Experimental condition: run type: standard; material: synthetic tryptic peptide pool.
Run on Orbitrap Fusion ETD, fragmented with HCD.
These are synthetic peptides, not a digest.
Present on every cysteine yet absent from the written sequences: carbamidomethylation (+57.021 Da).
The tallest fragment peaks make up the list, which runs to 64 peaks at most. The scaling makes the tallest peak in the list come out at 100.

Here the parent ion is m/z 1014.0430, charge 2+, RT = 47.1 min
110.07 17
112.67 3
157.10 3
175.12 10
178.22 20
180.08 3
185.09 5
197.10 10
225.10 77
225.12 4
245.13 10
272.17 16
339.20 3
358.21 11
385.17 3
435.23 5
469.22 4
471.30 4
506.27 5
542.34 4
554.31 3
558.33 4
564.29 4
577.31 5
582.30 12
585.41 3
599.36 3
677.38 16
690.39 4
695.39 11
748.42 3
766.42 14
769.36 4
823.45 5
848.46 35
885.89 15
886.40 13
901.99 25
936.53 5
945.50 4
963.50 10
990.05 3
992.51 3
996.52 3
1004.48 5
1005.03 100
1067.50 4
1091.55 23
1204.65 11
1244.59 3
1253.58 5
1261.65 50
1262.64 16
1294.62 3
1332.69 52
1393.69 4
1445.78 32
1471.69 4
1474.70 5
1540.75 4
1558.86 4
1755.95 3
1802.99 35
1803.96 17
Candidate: SPFHLLAGLQDGTLAAYPR
Estimated confidence: almost certain, 99%
Could also be: none in contention
Mods: none | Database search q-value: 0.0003 | Precursor neutral mass: 2026.071 Da | Specificity: one end was not made by the enzyme | Stretches of unproven order: S1-P2, F3-H4, G12-T13
Annotation: 110.07 is Imm-H, 157.10 is a2, 175.12 is y1, 185.09 is b2, 245.13 is PF internal, 272.17 is y2, 435.23 is y3, 469.22 is b4, 506.27 is y4, 554.31 is a5, 564.29 is b5-H2O, 577.31 is y5, 582.30 is b5, 677.38 is b6-H2O, 690.39 is y6, 695.39 is b6, 748.42 is b7-H2O, 766.42 is b7, 823.45 is b8, 848.46 is y8, 936.53 is b9, 963.50 is y9, 1005.03 is precursor-H2O++, 1091.55 is y10, 1204.65 is y11, 1261.65 is y12, 1262.64 is y12 isotope, 1332.69 is y13, 1445.78 is y14, 1558.86 is y15